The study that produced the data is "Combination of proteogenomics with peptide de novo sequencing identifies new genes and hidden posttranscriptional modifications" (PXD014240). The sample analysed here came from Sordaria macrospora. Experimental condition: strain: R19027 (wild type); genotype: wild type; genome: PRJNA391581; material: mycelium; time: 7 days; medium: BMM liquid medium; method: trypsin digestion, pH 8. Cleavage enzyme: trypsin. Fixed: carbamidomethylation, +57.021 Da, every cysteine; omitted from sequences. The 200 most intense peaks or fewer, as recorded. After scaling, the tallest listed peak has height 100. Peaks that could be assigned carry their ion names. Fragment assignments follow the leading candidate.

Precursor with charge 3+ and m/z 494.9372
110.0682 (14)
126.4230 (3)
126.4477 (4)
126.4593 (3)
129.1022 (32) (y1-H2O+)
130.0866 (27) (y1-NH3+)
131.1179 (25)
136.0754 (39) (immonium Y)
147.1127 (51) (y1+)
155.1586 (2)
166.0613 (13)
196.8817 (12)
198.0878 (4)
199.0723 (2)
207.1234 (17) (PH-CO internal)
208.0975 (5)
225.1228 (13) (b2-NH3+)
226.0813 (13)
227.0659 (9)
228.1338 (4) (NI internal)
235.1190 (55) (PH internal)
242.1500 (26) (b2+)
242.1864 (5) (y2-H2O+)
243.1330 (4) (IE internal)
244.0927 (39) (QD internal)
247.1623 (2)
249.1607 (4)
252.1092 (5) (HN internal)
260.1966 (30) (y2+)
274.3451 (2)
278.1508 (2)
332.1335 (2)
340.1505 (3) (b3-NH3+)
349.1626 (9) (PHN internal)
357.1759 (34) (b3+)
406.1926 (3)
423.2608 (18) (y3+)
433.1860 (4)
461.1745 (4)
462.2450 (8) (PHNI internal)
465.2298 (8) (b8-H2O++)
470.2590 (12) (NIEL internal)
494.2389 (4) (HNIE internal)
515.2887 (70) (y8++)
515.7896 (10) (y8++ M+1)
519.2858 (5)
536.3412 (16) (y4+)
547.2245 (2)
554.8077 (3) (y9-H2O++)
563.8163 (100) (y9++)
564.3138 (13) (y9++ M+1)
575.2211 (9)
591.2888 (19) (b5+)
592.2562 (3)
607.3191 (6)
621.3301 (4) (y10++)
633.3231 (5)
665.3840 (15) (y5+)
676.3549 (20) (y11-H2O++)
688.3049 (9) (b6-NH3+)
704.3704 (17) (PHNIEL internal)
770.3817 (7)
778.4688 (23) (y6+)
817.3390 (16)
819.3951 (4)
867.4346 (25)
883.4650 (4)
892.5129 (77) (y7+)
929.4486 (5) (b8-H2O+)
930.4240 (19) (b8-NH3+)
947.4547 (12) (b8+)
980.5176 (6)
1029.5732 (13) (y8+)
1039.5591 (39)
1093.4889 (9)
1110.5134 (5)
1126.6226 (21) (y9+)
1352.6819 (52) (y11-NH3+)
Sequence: IQDPHNIELYLK (99%)
PTMs: none | Calculated monoisotopic mass: 1481.7878 Da | Error: +1.3 ppm | Intensity explained: 78% | Source protein: Fumarylacetoacetase-like C-terminal domain-containing protein (SMACR_02997, A0A8S8ZZJ4) | Residues whose order the peaks leave open: I1-Q2